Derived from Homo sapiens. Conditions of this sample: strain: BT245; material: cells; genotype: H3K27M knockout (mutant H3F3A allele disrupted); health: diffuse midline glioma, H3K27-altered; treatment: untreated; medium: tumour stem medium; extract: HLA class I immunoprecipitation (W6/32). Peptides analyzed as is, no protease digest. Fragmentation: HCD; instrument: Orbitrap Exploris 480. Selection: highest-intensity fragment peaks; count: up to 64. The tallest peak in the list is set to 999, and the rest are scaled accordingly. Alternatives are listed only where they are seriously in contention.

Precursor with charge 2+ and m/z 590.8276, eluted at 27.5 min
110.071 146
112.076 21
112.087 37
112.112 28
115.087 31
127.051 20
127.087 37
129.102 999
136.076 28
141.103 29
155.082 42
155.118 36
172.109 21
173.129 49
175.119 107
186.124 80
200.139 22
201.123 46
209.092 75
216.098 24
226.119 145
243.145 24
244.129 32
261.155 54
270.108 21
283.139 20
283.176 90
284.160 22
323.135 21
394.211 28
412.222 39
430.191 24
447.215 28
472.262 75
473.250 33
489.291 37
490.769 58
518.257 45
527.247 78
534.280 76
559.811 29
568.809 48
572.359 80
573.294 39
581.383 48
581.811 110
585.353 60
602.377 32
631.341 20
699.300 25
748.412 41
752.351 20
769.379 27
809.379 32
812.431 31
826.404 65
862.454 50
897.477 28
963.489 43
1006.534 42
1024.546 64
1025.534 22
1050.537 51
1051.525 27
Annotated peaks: y1 +R at 175.12 | y4 +GTR at 489.29 | y5 +L at 602.38 | y8^2+ +TNY at 490.77 | y9^2+ +S at 534.28 | b2 +LS at 201.12 | b9 at 1006.53 | y4-NH3 at 472.26 | y5-NH3 at 585.35 | y6-NH3 at 748.41 | y7-NH3 at 862.45 | y9-NH3 at 1050.54 | b3-H2O at 284.16 | a2 at 173.13 | immonium R-NH3 at 112.09 | immonium Y at 136.08
Leading candidate: LSTNYLGTRR - 0.99
Modifications: none
Molecular formula: C50H85N17O16
Mass error: +3.9 ppm
Intensity explained: 21%
Backbone bonds with an ion: 5 of 9
Protein match: LETM1 domain-containing protein 1 (LETMD1, Q6P1Q0)
Location: 351-360
Residues the ladder does not order: T3-Y5, G7-R9